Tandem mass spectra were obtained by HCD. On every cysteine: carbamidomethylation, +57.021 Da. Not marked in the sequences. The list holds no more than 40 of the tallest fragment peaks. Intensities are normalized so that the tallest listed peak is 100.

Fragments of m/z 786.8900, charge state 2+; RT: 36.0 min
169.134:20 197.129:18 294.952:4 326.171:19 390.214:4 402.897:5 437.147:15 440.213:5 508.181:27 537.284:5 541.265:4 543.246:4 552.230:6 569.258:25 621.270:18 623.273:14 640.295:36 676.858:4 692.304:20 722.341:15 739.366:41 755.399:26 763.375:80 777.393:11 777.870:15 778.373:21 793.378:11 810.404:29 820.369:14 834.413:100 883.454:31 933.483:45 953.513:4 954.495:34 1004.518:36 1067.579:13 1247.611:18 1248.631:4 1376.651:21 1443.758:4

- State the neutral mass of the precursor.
  M = (m/z − 1.00728) × 2 = 1571.765 Da.

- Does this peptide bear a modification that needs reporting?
  Modifications to report: none.

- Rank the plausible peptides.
  PVENEAVAPEFTNR, 99%

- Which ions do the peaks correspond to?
  390.214 -> y3; 537.284 -> y4; 763.375 -> y6; 834.413 -> y7; 933.483 -> y8; 1004.518 -> y9; 1247.611 -> y11; 1376.651 -> y12; 197.129 -> b2; 326.171 -> b3; 440.213 -> b4; 569.258 -> b5; 640.295 -> b6; 739.366 -> b7; 810.404 -> b8; 552.230 -> b5-NH3; 623.273 -> b6-NH3; 722.341 -> b7-NH3; 793.378 -> b8-NH3; 169.134 -> a2; 541.265 -> a5; 778.373 -> precursor-NH3(2+)

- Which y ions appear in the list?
  y3, y4, y6, y7, y8, y9, y11 and y12.

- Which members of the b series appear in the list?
  b2, b3, b4, b5, b6, b7 and b8.